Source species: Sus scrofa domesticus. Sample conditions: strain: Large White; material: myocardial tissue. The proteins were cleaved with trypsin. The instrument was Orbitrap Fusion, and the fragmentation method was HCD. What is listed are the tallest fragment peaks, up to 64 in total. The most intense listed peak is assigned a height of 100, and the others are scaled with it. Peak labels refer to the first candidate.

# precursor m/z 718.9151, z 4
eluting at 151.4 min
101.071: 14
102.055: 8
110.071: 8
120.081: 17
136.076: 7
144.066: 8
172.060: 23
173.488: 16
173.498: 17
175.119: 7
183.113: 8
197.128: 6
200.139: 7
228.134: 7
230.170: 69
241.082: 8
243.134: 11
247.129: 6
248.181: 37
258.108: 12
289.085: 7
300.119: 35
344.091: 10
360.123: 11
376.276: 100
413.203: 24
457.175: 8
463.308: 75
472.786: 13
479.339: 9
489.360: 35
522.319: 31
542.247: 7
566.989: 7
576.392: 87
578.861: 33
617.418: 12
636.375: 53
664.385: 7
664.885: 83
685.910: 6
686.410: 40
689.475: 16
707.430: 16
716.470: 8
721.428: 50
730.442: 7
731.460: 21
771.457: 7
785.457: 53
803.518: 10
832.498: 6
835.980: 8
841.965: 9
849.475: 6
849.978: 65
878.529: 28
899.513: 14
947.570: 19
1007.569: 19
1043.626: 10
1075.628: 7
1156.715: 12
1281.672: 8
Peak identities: 376.276 [y1]; 463.308 [y2]; 576.392 [y3]; 689.475 [y4]; 803.518 [y5]; 947.570 [y7]; 1075.628 [y8]; 716.470 [b2]; 472.786 [b4(2+)]; 1043.626 [b5]; 522.319 [b5(2+)]; 1156.715 [b6]; 578.861 [b6(2+)]; 636.375 [b7(2+)]; 664.885 [b8(2+)]; 721.428 [b9(2+)]; 785.457 [b10(2+)]; 849.978 [b11(2+)]; 899.513 [b12(2+)]; 200.139 [internal-VQ-CO]; 228.134 [internal-VQ]; 258.108 [internal-QE]; 101.071 [imm Q]; 102.055 [imm E]; 230.170 [intact tag]
Candidates, best first: {"[+229.1629]-K[+229.1629]EPMVIN[+0.9840]GIQEVQGSNILSK[+229.1629]": "99%"}
Modified residues: a TMT 6/10/11-plex tag on the N-terminus, a TMT 6/10/11-plex tag on K1, deamidation on N7 and a TMT 6/10/11-plex tag on K20
Calculated monoisotopic mass: 2871.6348 Da
Mass error: -1.2 ppm
Cleavages seen: 16 of 19
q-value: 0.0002
Observed mass: 2871.631 Da
Order not shown by the fragments: K1-E2, P3-M4, G14-S15